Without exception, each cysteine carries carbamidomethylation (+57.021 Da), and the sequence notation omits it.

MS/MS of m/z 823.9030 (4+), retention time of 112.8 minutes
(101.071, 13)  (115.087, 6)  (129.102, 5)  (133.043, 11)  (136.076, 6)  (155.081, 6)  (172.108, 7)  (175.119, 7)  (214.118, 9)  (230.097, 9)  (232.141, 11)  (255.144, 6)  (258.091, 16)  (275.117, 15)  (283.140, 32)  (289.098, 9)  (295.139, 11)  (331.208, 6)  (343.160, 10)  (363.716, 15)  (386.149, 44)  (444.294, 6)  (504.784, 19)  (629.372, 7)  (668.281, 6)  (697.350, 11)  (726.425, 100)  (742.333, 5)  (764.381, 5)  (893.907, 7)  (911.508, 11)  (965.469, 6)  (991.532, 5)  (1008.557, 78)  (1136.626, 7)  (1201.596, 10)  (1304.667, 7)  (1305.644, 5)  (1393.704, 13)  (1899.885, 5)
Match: VNEDTMELIRGPDGVCIPCQPGQPGQLVGR (high, 90%)
Chemical formula: C137H226N42O46S3 | Monoisotopic mass: 3291.5799 Da | Precursor mass error: +0.9 ppm | Share of listed intensity explained: 85% | Bond coverage: 14 of 29 | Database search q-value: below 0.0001 | Protein match: Long-chain fatty acid transport protein 4 (Slc27a4, Q91VE0) | Residues: 421-450 | Protein's organism: Mus musculus | Precursor neutral mass: 3291.583 Da | Order not fixed by the main ion series: V1-N2, D4-R10, G11-C16, P18-C19, G22-Q23, G25-Q26
Peak identities: [(101.071, "imm. Q"), (133.043, "imm. C(cam)"), (155.081, "internal GP"), (175.119, "y1"), (214.118, "b2"), (230.097, "internal PC-CO"), (232.141, "y2"), (258.091, "internal PC"), (283.140, "internal QPG"), (289.098, "internal CQ"), (331.208, "y3"), (343.160, "b3"), (363.716, "y7++"), (386.149, "internal PCQ"), (444.294, "y4"), (504.784, "y10++"), (629.372, "y6"), (668.281, "internal PCQPGQ"), (697.350, "y13++"), (726.425, "y7"), (893.907, "b16++"), (911.508, "y9"), (991.532, "y10-NH3"), (1008.557, "y10"), (1136.626, "y11"), (1201.596, "b10"), (1393.704, "y13"), (1899.885, "b17")]

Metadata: The sample under study is from Mus musculus. The sample: genotype: wild type; material: intestine; extract: integral membrane fraction (carbonate-extracted); time: adult. The sample was digested using trypsin.